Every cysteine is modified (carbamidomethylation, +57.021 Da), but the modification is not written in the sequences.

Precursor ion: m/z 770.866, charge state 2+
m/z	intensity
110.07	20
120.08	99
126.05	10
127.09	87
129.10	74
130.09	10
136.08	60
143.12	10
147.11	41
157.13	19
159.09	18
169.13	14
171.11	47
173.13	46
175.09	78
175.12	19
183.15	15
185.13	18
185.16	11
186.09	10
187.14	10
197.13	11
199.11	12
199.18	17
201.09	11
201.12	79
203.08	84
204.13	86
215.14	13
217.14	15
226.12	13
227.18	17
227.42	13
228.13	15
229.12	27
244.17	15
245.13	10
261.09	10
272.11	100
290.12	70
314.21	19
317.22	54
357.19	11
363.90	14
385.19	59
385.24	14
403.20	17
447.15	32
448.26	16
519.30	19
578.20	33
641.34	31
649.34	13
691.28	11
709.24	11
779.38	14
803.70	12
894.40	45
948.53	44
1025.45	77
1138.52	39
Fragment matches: 129.10: y1-H2O; 130.09: y1-NH3; 143.12: internal IG-CO; 147.11: y1; 171.11: internal IG; 173.13: internal SL-CO; 175.09: a2; 199.18: internal LL-CO; 201.09: internal EA; 201.12: internal SL; 203.08: b2; 204.13: y2; 217.14: internal LM-CO; 227.18: internal LL; 245.13: internal LM; 261.09: internal ME; 272.11: b3-H2O; 290.12: b3; 314.21: internal SLL; 317.22: y3; 385.19: b4-H2O; 403.20: b4; 447.15: internal DMEA; 448.26: y4; 519.30: y5; 779.38: y7; 894.40: y8; 1025.45: y9; 1138.52: y10
Ranked matches:
1. AMSLLMDMEAMIGK, probability 99%
Elemental formula: C64H113N15O20S4; Bonds covered: 11 of 13; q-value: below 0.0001; Stretches of unproven order: A1-M2, M8-E9

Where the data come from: This one is from Myxococcus xanthus DK 1622. Sample details: strain: DK1622 derivative. The digesting enzyme was trypsin. Instrument for these spectra: Q Exactive.